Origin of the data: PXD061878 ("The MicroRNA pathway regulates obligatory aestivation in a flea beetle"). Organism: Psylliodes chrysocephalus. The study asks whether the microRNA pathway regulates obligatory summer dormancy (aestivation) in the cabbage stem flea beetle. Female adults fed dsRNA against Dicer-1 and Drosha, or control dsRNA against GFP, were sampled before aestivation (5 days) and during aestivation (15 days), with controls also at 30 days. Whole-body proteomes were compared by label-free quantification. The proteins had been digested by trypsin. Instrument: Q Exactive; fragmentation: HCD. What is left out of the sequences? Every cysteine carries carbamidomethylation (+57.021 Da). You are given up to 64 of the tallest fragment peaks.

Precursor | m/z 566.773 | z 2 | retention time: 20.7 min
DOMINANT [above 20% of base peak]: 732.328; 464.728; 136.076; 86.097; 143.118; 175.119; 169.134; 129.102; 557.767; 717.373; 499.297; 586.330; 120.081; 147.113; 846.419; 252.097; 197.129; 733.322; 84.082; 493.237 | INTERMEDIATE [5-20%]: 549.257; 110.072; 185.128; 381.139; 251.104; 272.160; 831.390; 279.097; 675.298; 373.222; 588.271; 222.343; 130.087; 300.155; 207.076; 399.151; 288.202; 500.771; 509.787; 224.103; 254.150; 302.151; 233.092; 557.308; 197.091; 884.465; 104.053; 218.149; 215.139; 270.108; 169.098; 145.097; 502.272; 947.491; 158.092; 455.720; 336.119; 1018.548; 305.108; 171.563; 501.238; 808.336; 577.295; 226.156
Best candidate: FGPVGSSGGPDR
Confidence: very high, 99%
Modified residues: none; Molecular formula: C48H73N15O17; Theoretical neutral mass: 1131.5309 Da; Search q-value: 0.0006; Precursor neutral mass: 1131.531 Da; Order not shown by the fragments: G8-D11
Assigned peaks: 732.33 [y8]; 464.73 [y10^2]; 175.12 [y1]; 557.77 [precursor-H2O^2]; 120.08 [Imm-F]; 493.24 [y11^2]; 831.39 [y9]; 675.30 [y7]; 588.27 [y6]; 254.15 [int GPV]; 302.15 [b3]; 270.11 [int GPD]; 158.09 [y1-NH3]; 455.72 [y10-H2O^2]; 501.24 [y5]